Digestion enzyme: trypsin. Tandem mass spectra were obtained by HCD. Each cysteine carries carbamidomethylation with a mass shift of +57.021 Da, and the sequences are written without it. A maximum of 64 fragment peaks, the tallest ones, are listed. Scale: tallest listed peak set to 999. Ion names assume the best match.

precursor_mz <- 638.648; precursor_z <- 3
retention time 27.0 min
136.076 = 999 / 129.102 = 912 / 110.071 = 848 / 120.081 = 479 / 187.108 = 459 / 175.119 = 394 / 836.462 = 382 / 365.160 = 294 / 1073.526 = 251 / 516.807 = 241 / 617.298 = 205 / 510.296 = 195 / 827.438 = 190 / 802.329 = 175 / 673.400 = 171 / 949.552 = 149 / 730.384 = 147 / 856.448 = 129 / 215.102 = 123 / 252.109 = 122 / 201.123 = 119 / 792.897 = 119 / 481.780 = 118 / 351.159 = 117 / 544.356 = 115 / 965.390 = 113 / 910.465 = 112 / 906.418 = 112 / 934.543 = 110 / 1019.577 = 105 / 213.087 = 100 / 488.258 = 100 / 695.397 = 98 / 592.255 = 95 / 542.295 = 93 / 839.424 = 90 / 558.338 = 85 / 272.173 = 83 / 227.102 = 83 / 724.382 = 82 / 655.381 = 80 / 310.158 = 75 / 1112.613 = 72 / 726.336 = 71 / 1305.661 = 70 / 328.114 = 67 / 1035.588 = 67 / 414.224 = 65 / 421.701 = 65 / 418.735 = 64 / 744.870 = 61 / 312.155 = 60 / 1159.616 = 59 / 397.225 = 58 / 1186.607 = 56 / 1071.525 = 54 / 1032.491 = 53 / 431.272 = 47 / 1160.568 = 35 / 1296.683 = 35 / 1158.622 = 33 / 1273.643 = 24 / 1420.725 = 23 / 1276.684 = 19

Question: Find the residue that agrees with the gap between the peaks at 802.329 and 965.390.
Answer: The gap is 163.061, which matches tyrosine (Y), residue mass 163.063.

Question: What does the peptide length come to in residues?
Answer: 14 residues.

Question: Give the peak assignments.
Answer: {"136.076": "immonium Y", "110.071": "immonium H", "175.119": "y1+", "836.462": "y6+", "802.329": "b6+", "673.400": "y5+", "949.552": "y7+", "252.109": "b2+", "544.356": "y4+", "965.390": "b7+", "1112.613": "y8+", "418.735": "y6++", "431.272": "y3+"}

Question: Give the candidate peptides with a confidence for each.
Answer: NHVCQYYIYELQKR
P(correct): 99%

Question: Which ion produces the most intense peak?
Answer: At m/z 136.076: immonium Y, corresponding to the immonium ion of tyrosine.